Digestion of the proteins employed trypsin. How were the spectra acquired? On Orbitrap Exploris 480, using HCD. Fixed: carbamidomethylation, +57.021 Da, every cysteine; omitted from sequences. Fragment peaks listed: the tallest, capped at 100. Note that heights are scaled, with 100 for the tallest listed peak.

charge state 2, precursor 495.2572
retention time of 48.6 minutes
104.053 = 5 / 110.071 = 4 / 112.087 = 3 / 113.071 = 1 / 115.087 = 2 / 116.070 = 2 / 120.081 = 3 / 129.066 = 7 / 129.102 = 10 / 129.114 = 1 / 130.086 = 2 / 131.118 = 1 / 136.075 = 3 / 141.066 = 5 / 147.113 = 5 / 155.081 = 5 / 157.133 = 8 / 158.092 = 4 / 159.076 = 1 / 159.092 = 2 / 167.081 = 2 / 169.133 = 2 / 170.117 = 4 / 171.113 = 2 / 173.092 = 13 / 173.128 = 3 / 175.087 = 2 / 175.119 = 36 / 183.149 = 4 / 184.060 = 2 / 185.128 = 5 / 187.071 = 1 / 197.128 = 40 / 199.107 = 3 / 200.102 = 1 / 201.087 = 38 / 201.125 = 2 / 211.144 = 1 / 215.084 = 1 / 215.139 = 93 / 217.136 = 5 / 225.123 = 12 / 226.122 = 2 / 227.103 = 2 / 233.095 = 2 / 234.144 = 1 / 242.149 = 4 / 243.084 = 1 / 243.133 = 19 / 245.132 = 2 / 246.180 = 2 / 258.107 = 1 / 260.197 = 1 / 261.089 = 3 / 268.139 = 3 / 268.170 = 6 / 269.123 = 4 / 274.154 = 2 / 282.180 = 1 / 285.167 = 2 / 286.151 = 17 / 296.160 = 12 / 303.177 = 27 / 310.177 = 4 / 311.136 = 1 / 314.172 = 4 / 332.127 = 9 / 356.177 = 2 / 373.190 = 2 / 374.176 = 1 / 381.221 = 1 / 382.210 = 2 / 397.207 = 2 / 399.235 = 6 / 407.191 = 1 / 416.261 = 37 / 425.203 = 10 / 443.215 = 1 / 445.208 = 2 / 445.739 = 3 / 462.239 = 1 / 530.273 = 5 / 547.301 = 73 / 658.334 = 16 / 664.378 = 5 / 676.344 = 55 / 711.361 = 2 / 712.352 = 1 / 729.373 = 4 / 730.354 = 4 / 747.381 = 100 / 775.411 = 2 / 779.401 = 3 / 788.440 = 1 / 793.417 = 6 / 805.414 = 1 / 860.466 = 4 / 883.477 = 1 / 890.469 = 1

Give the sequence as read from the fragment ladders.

Charge 2+ and m/z 495.2572 put the neutral mass of the precursor at 988.500 Da.

y ladder as read from the C-terminus, with water plus a proton (19.018) as the base:
y1 175.119: +156.101 = R
y2 303.177: +128.058 = Q
y3 416.261: +113.084 = L/I
y4 547.301: +131.040 = M
y5 676.344: +129.043 = E
y6 747.381: +71.037 = A
y7 860.466: +113.085 = L/I
Final y -> MH+: 129.04 = E

Reading the b ions from the N-terminus, with a proton (1.007) as the start:
b2 243.133: +242.126 = maybe E + L/I, or K + N; order not shown
b3 314.172: +71.039 = A
b4 443.215: +129.043 = E

For the matched peptide, ELAEMIQR, the calculated mass is 988.501 Da. The mass differences alone cannot distinguish L from I.

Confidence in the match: high, 99%
What each peak is:
mz,ion
104.053,M immonium
112.087,R-NH3 immonium
129.114,R immonium
157.133,int(LA-CO)
158.092,y1-NH3
173.092,int(AE-CO)
175.119,y1
185.128,int(LA)
201.087,int(AE)
215.139,a2
217.136,int(MI-CO)
225.123,b2-H2O
233.095,int(EM-CO)
242.149,int(IQ)
243.133,b2
245.132,int(MI)
261.089,int(EM)
274.154,y4^2+
285.167,y2-H2O
286.151,y2-NH3
296.160,b3-H2O
303.177,y2
314.172,b3
332.127,int(AEM)
373.190,int(MIQ)
374.176,int(EMI)
399.235,y3-NH3
416.261,y3
425.203,b4-H2O
443.215,b4
445.208,int(LAEM)
530.273,y4-NH3
547.301,y4
658.334,y5-H2O
676.344,y5
729.373,y6-H2O
730.354,y6-NH3
747.381,y6
860.466,y7